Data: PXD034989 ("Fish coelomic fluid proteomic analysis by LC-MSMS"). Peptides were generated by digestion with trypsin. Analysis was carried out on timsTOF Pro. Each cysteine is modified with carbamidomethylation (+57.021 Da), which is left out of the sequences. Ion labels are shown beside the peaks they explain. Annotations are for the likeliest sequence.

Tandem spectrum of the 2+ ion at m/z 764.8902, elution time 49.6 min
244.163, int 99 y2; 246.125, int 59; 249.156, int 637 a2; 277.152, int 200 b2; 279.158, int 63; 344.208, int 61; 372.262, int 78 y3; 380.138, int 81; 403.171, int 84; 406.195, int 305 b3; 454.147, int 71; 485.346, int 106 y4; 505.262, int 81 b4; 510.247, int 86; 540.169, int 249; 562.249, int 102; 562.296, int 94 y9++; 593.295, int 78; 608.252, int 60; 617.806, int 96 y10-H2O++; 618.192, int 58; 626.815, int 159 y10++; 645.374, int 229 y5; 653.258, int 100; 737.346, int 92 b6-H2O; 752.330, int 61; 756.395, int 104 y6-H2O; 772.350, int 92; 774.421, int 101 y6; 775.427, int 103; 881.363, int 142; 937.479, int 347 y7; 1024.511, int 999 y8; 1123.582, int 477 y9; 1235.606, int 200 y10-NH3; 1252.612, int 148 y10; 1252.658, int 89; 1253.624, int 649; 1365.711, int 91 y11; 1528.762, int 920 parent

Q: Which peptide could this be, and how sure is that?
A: YLEVSYECLKPK
Match confidence: 99%

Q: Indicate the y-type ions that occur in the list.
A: y2, y3, y4, y5, y6, y7, y8, y9, y10 and y11.

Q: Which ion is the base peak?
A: Ion: y8. m/z: 1024.511. Corresponds to the last 8 residues (SYECLKPK), charge 1+.

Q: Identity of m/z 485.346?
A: The m/z 485.346 peak is y4, meaning the last 4 residues (LKPK), charge 1+.